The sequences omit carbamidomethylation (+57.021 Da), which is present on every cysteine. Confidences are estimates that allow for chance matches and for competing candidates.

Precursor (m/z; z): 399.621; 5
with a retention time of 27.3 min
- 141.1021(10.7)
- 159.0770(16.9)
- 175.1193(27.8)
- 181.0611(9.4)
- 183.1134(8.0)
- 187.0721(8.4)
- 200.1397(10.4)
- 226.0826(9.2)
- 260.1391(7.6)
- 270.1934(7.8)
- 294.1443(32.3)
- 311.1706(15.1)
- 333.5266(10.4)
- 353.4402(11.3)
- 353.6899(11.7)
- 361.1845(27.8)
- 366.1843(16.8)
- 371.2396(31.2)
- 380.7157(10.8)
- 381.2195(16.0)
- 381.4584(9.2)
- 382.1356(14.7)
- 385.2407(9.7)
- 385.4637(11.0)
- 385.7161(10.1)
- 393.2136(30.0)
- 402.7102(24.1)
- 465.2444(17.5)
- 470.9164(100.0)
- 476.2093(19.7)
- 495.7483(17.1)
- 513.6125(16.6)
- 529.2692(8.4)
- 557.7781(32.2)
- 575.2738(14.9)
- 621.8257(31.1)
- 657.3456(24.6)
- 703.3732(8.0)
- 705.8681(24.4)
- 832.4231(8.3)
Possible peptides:
* ENIVKPAKGPQEKVDGER (prob. 0.99)
PTMs: none
Molecular formula: C85H144N26O29
Bonds covered: 12 of 17
Marked peaks: 159.0770 GE-CO internal; 175.1193 y1; 187.0721 GE internal; 200.1397 AK internal; 226.0826 b2-H2O; 361.1845 y3; 470.9164 y13(3+); 476.2093 y4; 513.6125 y14(3+); 529.2692 y9(2+); 557.7781 y10(2+); 575.2738 y5; 621.8257 y11(2+); 657.3456 y12(2+); 703.3732 y6; 705.8681 y13(2+); 832.4231 y7

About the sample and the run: Species of origin: Homo sapiens. Enzyme: trypsin. Fragmented using HCD.